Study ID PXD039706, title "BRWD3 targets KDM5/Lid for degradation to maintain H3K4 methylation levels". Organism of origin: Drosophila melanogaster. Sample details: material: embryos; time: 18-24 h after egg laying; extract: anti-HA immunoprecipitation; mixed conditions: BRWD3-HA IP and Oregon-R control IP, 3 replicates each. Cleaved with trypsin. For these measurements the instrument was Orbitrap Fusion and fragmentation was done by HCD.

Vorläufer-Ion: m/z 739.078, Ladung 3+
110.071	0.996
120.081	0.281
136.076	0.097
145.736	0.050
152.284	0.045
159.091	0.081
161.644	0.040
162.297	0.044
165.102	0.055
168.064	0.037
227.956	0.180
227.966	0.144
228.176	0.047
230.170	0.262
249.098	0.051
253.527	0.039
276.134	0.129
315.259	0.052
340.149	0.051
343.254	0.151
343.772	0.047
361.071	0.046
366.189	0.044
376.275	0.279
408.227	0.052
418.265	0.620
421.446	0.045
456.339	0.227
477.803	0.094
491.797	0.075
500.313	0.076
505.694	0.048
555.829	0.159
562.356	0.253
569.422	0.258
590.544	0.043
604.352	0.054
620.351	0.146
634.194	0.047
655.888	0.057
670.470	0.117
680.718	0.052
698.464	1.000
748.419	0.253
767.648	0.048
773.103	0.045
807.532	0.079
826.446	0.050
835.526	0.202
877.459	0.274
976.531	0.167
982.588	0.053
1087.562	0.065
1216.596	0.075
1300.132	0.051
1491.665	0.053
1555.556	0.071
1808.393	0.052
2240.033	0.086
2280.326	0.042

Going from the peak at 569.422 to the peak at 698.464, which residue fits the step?
The spacing of 129.042 matches glutamate (E), whose residue mass is 129.043.

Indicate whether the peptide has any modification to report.
Yes, report a TMT 6/10/11-plex tag on the N-terminus and a TMT 6/10/11-plex tag on K14.

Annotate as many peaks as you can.
y1 +K[TMT6plex] (376.275), y2 +W (562.356), y4 +GE (748.419), y5 +E (877.459), y6 +V (976.531), b1 +[TMT6plex]-L (343.254), b2 +L (456.339), b3 +L (569.422), b4 +E (698.464), b5 +H (835.526), b5^2+ (418.265), b6 +F (982.588), b6^2+ (491.797), b7^2+ +Q (555.829), b8^2+ +E (620.351), y7-18 (1087.562), y8-17 (1216.596), a1 (315.259), a4 (670.470), a5 (807.532), FQ internal (276.134), H immonium (110.071), F immonium (120.081), W immonium (159.091), intact tag (230.170)

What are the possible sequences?
* [TMT6plex]-LLLEHFQEVEGEWK[TMT6plex] (0.99)

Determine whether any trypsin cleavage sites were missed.
None present.

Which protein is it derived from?
DNA ligase 1 (DNAlig1, Q9W1H4), residues 508 to 521.